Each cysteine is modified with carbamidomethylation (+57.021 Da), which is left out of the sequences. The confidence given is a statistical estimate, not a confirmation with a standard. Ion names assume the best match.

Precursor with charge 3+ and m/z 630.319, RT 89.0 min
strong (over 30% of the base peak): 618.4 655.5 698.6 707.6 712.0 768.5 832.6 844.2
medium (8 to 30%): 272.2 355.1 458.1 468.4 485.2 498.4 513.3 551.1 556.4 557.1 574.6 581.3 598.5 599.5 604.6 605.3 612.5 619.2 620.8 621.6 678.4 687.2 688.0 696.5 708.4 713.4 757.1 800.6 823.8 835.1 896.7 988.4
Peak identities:
498.4: y4
599.5: y5
713.4: y6
707.6: y12(2+)
757.1: y13(2+)
800.6: y14(2+)
844.2: y15(2+)
581.3: y5-H2O
698.6: y12-H2O(2+)
835.1: y15-H2O(2+)
272.2: b3-H2O
605.3: b6-H2O
696.5: b13(2+) or y6-NH3
Proposed peptide: SDSSVFTSHDLNTPIIR
Estimated confidence: 0.90
Other possibilities: none found
PTMs: none; Elemental formula: C81H129N23O29; Monoisotopic mass: 1887.9327 Da; Explained intensity: 34%; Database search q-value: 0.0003; From protein: Latrophilin-3 (CGI_10020428, K1QYH8); Species: Magallana gigas; Neutral mass: 1887.935 Da

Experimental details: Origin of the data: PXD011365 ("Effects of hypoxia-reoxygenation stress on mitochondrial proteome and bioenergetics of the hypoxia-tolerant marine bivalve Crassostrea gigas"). The sample under study is from Magallana gigas. Experimental condition: material: gill mitochondria; extract: phosphoprotein-enriched mitochondrial proteins. The proteins had been digested by trypsin. Note that fragmentation was by CID. MS2 resolution: low (0.5 m/z tolerance).